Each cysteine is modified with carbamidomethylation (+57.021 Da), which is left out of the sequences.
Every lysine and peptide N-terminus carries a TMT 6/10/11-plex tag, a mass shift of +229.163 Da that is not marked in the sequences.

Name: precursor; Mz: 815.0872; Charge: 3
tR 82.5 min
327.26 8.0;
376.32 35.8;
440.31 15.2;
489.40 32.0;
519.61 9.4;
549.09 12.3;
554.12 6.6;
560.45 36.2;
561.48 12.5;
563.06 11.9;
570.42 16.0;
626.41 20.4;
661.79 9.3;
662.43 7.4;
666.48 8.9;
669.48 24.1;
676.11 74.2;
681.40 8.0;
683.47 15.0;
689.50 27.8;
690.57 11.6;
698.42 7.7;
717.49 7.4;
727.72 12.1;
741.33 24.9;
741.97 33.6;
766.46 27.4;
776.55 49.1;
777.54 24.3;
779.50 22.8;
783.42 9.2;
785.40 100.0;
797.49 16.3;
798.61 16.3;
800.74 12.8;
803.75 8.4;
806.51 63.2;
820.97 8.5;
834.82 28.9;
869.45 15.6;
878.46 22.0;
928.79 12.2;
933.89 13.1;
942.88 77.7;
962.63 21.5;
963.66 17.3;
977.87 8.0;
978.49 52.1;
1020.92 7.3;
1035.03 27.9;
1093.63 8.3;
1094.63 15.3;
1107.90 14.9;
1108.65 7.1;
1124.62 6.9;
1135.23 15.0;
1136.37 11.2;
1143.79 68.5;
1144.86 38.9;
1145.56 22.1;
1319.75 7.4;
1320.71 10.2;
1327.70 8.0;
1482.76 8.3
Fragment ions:
y1 +K	376.32
y2 +I	489.40
y3 +A	560.45
y4 +E	689.50
y5 +S	776.55
y6 +W	962.63
y7 +M	1093.63
y9 +PE	1319.75
b1 +D(-18.01)	327.26
b4 +NTR	698.42
b8++	519.61
b9 +S	1124.62
b9++	563.06
b11++ +PE	676.11
b12++ +M	741.33
b13++ +W	834.82
b15++ +SE	942.88
b16++ +A	977.87
b4-NH3	681.40
y3 13C	561.48
y4 13C	690.57
y5 13C	777.54
Best hit: D(-18.01)NTRPGANSPEMWSEAIK
Confidence: 0.75
Alternatives: DNT(-18.01)RPGANSPEMWSEAIK (prob. 0.10)
Positional isomers that this scan does not fully resolve.
Protein: ATP-dependent RNA helicase DDX1 (DDX1, Q92499)
Protein positions: 473-490
Species: Homo sapiens
Observed mass: 2442.240 Da

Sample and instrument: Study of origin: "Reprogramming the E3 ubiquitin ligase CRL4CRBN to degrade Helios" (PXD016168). The sample under study is from Homo sapiens. Recorded for this sample: run type: fraction series; strain: Jurkat; material: cells; health: T-cell acute lymphoblastic leukemia cell line; time: 4 hours; tmt channels: vehicle (DMSO) x3, ALV1 1 µM, ALV2 1 µM; fraction: 11. Proteolysis: trypsin. Fragmentation was carried out by CID, with Orbitrap Fusion Lumos as the instrument. Fragment m/z values are accurate only to about 0.5.